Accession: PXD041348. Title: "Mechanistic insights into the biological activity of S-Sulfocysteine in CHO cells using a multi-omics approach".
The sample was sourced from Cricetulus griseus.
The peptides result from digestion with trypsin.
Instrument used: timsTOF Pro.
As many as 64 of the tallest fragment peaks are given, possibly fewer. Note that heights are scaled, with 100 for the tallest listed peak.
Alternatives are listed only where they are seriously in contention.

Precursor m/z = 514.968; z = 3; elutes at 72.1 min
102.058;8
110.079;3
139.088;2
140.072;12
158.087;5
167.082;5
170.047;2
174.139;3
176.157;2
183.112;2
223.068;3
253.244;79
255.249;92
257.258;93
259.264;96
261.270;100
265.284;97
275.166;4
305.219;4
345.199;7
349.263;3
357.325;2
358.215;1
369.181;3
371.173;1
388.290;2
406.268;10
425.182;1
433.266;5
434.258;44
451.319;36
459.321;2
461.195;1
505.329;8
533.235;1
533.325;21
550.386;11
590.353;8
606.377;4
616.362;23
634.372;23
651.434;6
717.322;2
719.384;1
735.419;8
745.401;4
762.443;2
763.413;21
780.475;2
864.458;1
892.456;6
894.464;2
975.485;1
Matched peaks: 451.319 is y1; 550.386 is y2; 651.434 is y3; 780.475 is y4; 434.258 is b1; 533.325 is b2; 634.372 is b3; 763.413 is b4; 892.456 is b5; 616.362 is b3-H2O; 745.401 is b4-H2O; 975.485 is b6-H2O; 505.329 is a2; 606.377 is a3; 735.419 is a4; 864.458 is a5
Interpretation: [+304.2071]-EVTEETVK[+304.2071], 99%
Calculated mass: 1541.8798 Da
Intensity explained: 25%
Cleavages seen: 7 of 7
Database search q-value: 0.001
Stretches of unproven order: none